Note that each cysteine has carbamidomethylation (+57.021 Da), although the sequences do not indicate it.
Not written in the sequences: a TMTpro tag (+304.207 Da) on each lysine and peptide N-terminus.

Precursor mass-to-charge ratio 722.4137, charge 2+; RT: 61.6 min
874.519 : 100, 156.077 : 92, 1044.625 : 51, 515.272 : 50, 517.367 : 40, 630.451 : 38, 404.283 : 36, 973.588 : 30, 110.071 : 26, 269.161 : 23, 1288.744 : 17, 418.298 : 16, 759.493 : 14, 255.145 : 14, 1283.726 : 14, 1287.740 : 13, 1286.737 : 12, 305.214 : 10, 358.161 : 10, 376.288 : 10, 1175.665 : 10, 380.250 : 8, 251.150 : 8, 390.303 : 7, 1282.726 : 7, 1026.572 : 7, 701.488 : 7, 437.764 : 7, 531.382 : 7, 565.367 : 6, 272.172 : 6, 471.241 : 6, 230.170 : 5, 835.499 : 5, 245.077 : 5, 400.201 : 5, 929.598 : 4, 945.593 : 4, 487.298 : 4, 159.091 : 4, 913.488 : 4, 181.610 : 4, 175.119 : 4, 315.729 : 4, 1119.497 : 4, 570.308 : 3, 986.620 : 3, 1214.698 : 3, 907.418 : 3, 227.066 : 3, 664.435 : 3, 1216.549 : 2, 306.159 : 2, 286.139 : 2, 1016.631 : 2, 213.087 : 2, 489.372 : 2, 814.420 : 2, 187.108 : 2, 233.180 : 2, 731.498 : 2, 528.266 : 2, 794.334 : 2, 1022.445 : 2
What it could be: {"VILEDVAMLH": "99%"}
Mods: only the fixed ones; Chemical formula: C59[13C]7H111N13[15N]2O18S; Precursor error: +0.0 ppm; Explained intensity: 68%; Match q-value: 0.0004; Neutral mass: 1442.813 Da; Specificity: one end was not made by the enzyme
Annotated peaks: {"b5+": 874.519, "y1+": 156.077, "b7+": 1044.625, "b2+": 517.367, "b3+": 630.451, "b1+": 404.283, "b6+": 973.588, "imm H": 110.071, "y2+": 269.161, "b9+": 1288.744, "b4+": 759.493, "intact tag": 305.214, "internal LED": 358.161, "a1+": 376.288, "b8+": 1175.665, "y2-H2O+": 251.150, "y4+": 471.241, "internal ED": 245.077, "y3+": 400.201, "a6+": 945.593, "y5+": 570.308, "internal ED-H2O": 227.066, "internal DVA": 286.139, "a7+": 1016.631, "a2+": 489.372, "a4+": 731.498}

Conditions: Species of origin: Homo sapiens. Sample details: material: Merkel cell carcinoma cells. Digest: trypsin. The mass spectrometer used was Orbitrap Eclipse, with HCD as the fragmentation method.